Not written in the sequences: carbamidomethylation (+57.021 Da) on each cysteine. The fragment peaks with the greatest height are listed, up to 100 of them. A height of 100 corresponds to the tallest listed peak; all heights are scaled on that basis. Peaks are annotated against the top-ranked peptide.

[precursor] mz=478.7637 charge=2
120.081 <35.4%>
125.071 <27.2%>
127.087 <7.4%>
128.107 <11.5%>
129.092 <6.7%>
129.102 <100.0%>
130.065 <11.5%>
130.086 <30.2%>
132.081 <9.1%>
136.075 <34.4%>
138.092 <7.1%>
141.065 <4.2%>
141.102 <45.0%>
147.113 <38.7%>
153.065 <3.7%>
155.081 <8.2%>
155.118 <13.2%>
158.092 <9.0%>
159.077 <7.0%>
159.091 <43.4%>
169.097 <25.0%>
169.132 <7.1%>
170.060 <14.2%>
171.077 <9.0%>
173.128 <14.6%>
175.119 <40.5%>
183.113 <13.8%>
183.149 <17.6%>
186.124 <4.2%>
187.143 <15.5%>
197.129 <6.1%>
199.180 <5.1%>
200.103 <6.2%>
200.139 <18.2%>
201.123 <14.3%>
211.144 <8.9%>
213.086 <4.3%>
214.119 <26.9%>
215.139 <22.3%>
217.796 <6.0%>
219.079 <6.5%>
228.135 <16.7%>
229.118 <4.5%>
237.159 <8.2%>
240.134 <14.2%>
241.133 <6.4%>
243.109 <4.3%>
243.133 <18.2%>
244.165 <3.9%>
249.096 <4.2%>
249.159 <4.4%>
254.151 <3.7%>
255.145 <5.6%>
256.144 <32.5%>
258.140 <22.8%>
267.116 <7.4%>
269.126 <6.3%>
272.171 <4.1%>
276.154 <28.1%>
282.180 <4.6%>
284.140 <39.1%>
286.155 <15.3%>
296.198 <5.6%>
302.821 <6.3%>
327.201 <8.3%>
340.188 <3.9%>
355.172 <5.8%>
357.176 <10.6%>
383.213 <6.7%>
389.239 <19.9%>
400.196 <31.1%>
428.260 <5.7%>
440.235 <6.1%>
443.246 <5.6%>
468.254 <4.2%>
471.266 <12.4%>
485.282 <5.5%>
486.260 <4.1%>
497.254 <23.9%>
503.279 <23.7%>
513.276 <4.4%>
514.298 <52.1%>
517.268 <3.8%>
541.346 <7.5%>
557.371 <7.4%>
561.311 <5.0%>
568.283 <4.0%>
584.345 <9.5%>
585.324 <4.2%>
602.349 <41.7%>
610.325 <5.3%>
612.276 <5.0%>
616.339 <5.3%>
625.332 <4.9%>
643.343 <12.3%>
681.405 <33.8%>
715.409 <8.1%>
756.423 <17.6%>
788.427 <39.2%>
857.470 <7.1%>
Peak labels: y1 at 147.113, y2 at 276.154, y3 at 389.239, y4 at 503.279, y5 at 602.349, y6 at 788.427, y7^2 at 443.246, b2 at 169.097, b3 at 355.172, b5 at 568.283, y1-H2O at 129.102, y1-NH3 at 130.086, y2-H2O at 258.140, y4-NH3 at 486.260, y5-H2O at 584.345, y5-NH3 at 585.324, a2 at 141.102, int. VNI at 327.201, int. NIE at 357.176, int. WVN at 400.196, int. WVNI at 513.276, imm W at 159.091
Best candidate: APWVNIEK
Certainty: 0.99
Molecular formula: C45H69N11O12 | Matched intensity: 37% | Cleavages seen: 7 of 7 | Source protein: Molybdenum transport regulatory protein (modR, B4EST5) | Taxon: Proteus mirabilis | Measured neutral mass: 955.513 Da | Order taken from the database: none

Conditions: The study covers Candida albicans and Proteus mirabilis HI4320. The sample: strain: HI4320; medium: KBM cell culture medium; treatment: none (unconditioned medium); time: 5 h. Protease for the digest: trypsin. Which instrument? Q Exactive HF.